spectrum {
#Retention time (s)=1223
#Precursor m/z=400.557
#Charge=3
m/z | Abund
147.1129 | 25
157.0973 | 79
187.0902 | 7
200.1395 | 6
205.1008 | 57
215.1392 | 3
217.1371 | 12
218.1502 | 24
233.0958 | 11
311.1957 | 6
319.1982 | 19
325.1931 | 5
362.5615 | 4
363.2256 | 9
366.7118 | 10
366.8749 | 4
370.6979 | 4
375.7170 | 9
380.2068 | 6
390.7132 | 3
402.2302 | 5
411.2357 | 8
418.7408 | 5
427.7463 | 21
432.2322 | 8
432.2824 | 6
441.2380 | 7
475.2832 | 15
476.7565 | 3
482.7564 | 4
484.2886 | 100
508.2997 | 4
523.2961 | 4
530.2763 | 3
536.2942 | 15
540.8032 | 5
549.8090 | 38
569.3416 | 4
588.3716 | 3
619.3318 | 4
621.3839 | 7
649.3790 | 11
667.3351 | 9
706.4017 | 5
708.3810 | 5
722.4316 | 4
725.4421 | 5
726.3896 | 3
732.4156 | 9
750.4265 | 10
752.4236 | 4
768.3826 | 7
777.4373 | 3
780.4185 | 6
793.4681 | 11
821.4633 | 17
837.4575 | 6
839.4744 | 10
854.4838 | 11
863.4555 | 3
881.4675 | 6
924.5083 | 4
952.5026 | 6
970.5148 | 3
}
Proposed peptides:
1. TMIERHLTAK | 0.99
Elemental formula: C51H90N16O15S | Theoretical neutral mass: 1198.6492 Da | Share of listed intensity explained: 59% | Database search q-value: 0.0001 | Measured neutral mass: 1198.649 Da | Residues whose order the peaks leave open: none
Ions assigned: 147.1129: y1+ | 200.1395: y2-H2O+ | 205.1008: a2+ | 215.1392: int(LT) | 218.1502: y2+ | 233.0958: b2+ | 319.1982: y3+ | 363.2256: y6++ | 366.8749: y9+++ | 418.7408: y7-H2O++ | 427.7463: y7++ | 432.2322: b7-H2O++ | 432.2824: y4+ | 441.2380: b7++ | 475.2832: y8-H2O++ | 482.7564: b8-H2O++ | 484.2886: y8++ | 508.2997: int(RHLT) | 530.2763: int(MIER) | 536.2942: int(IERH) | 540.8032: y9-H2O++ | 549.8090: y9++ | 569.3416: y5+ | 725.4421: y6+ | 768.3826: b6+ | 837.4575: y7-NH3+ | 854.4838: y7+ | 863.4555: b7-H2O+ | 881.4675: b7+

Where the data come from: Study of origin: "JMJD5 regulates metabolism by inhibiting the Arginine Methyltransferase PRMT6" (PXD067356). The study covers Homo sapiens and Mus musculus. Conditions of this sample: genotype: JMJD5 wild type. The protease used was trypsin. Peptides were fragmented with HCD and the spectra were recorded on Orbitrap Fusion Lumos.